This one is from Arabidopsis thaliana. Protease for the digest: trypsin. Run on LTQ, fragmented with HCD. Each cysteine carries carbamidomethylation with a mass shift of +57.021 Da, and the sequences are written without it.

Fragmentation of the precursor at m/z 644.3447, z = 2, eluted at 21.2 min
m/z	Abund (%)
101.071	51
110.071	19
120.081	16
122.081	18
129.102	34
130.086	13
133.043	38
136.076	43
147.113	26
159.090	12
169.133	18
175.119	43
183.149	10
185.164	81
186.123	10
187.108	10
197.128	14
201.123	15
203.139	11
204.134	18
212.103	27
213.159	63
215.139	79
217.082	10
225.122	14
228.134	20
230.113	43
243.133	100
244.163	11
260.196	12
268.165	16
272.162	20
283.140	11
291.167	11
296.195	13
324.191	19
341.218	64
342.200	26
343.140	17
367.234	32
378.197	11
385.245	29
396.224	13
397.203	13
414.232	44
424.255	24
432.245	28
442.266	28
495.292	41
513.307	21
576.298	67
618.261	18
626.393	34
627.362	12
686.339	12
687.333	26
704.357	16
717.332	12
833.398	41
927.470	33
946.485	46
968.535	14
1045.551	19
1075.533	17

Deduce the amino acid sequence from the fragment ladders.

The precursor ion at m/z 644.3447 carries charge 2+, so its neutral mass is 1286.675 Da.

Beginning at water plus a proton (19.018), read the y ions from the C-terminus:
y1 147.113: +128.095 = K
y2 204.134: +57.021 = G
y3 291.167: +87.033 = S
y4 378.197: +87.030 = S
y6 576.298: +198.101 = a gap that may be P + T (this step gives no order)
y7 704.357: +128.059 = Q
y8 833.398: +129.041 = E
y9 946.485: +113.087 = L/I
y10 1045.551: +99.066 = V
Last y ion to MH+: 242.13 = a gap that may be E + L/I, or K + N (this step gives no order)

b series read N-terminus first; origin at a proton (1.007):
b2 243.133: +242.126 = a gap that may be E + L/I, or K + N (this step gives no order)
b3 342.200: +99.067 = V

These steps get as far as [gap 242.126]VLEQ[gap 198.101]SSGK, leaving the gaps open. L = Leu or Ile.

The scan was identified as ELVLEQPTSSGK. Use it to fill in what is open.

242.126 Da is EL, whose residues add up to 242.127.
198.101 Da is PT, whose residues add up to 198.100.
Total: 1286.672 Da calculated, 1286.675 Da from the precursor.

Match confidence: 99%
Annotated peaks:
y1+ +K: 147.113
y2+ +G: 204.134
y3+ +S: 291.167
y4+ +S: 378.197
y6+ +PT: 576.298
y7+ +Q: 704.357
y8+ +E: 833.398
y9+ +L: 946.485
y10+ +V: 1045.551
b2+ +EL: 243.133
b3+ +V: 342.200
y1-H2O+: 129.102
y1-NH3+: 130.086
y2-H2O+: 186.123
y2-NH3+: 187.108
y7-H2O+: 686.339
y7-NH3+: 687.333
b2-H2O+: 225.122
b3-H2O+: 324.191
a2+: 215.139
Q immonium: 101.071